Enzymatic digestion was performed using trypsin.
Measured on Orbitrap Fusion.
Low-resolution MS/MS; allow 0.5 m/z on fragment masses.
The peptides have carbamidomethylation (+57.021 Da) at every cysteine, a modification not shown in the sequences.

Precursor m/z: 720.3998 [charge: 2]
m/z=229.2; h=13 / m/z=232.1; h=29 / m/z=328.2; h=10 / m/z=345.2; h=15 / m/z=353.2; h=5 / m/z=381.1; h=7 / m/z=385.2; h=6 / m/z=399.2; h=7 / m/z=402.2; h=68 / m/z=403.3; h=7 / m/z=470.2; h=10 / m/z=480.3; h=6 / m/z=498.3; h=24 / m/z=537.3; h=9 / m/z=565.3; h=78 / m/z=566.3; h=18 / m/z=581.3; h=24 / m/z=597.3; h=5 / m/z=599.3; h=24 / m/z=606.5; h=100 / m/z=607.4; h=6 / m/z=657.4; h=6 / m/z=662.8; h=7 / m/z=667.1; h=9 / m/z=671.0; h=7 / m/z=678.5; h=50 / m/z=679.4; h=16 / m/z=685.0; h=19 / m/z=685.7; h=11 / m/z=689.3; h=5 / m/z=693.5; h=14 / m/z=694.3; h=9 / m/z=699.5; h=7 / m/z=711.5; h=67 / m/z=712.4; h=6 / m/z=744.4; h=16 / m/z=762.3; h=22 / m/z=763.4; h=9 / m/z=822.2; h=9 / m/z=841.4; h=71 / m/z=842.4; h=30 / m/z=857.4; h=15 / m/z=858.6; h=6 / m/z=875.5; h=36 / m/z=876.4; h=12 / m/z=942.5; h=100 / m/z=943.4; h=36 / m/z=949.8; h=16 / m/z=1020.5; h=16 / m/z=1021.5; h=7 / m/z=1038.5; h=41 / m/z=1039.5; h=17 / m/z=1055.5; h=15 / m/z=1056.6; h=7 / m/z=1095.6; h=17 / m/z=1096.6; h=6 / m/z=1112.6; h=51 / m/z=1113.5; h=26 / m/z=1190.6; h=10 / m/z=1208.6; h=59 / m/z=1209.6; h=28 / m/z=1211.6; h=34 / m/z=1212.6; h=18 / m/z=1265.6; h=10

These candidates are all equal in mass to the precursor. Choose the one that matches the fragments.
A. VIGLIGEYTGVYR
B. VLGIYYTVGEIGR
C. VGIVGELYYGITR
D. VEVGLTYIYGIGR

Option D: VEVGLTYIYGIGR.

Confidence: secure
Identified fragments:
y2: 232.1
y3: 345.2
y4: 402.2
y5: 565.3
y6: 678.5
y7: 841.4
y8: 942.5
y9: 1055.5
y10: 1112.6
y11: 1211.6
y11++: 606.5
y12++: 671.0
b2: 229.2
b3: 328.2
b5: 498.3
b6: 599.3
b7: 762.3
b8: 875.5
b9: 1038.5
b10: 1095.6
b11: 1208.6
b12: 1265.6
y11-H2O++: 597.3
b5-H2O: 480.3
b6-H2O: 581.3
b7-H2O: 744.4
b8-H2O: 857.4
b9-H2O: 1020.5
b11-H2O: 1190.6
a5: 470.2
prec-H2O++: 711.5
y4 isotope: 403.3
y5 isotope: 566.3
y6 isotope: 679.4
b7 isotope: 763.4
y7 isotope: 842.4
b8-H2O isotope: 858.6
b8 isotope: 876.4
y8 isotope: 943.4
b9 isotope: 1039.5
y9 isotope: 1056.6
b10 isotope: 1096.6
y10 isotope: 1113.5
b11 isotope: 1209.6
y11 isotope: 1212.6